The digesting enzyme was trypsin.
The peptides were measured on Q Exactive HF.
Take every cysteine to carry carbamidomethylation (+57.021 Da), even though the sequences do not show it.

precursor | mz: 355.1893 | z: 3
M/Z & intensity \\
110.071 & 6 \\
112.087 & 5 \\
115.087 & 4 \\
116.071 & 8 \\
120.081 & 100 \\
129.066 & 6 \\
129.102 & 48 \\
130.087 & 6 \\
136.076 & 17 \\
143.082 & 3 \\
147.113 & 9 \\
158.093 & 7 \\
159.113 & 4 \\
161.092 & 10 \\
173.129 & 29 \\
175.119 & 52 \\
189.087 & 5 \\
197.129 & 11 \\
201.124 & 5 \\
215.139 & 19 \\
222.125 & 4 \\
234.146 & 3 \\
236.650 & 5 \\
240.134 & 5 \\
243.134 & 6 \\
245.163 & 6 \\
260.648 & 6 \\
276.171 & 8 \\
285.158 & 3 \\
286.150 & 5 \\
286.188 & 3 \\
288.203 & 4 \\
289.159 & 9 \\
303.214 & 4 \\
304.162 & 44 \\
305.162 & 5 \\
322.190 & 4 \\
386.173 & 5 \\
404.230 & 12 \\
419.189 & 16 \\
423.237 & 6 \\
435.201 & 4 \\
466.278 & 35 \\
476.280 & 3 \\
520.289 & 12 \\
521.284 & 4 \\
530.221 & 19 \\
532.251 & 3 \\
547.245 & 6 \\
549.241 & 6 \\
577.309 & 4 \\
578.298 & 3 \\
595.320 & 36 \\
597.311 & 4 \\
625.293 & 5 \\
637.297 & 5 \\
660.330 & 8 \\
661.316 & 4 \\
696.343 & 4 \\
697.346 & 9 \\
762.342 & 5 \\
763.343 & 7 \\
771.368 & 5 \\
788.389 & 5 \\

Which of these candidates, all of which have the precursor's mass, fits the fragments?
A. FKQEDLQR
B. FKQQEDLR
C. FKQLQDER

Which one? C, FKQLQDER. Matched ions (b and y): 5 for A, 6 for B and 8 for C.

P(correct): 0.99
Annotated peaks: imm. R-17 112.09, imm. F 120.08, y1-17 158.09, y1 175.12, b2 276.17, y2-18 286.15, y2 304.16, b3 404.23, y3 419.19, y4-17 530.22, y4 547.25, y5 660.33, y6-17 771.37, y6 788.39